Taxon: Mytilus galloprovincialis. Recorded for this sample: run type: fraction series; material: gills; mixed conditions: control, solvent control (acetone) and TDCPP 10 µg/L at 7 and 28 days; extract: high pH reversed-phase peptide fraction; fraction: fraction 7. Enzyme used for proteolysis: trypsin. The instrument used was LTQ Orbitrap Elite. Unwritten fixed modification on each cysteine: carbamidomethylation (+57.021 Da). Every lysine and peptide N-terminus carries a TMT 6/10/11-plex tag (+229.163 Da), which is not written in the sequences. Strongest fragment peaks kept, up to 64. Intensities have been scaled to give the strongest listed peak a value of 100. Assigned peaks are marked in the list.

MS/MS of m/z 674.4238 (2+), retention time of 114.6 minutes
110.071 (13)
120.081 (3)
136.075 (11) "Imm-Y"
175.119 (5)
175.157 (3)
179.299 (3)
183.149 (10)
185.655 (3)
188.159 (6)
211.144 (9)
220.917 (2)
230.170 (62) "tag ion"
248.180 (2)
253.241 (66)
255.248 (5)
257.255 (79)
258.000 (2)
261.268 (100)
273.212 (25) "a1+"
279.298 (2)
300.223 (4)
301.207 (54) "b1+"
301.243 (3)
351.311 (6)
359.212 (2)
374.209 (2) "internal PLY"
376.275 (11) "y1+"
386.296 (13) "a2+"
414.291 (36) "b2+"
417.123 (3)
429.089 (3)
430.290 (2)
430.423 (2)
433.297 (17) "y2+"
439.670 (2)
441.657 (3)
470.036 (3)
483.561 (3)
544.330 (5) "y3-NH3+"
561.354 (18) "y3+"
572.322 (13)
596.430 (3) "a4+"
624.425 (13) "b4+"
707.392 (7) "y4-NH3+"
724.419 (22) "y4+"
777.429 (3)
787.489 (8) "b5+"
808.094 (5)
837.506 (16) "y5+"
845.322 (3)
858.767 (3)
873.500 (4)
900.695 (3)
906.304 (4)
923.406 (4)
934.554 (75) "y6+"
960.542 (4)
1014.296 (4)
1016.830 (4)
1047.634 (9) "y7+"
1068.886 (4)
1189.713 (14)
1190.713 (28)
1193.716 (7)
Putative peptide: ALPLYQGK
Reliability: 0.99
Theoretical neutral mass: 1346.8328 Da
Precursor error: +0.2 ppm
Share of listed intensity explained: 47%
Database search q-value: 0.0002
From protein: Probable aminopeptidase NPEPL1 (MGAL_10B055166, A0A8B6E1B2)
Protein positions: 156-163
Protein's organism: Mytilus galloprovincialis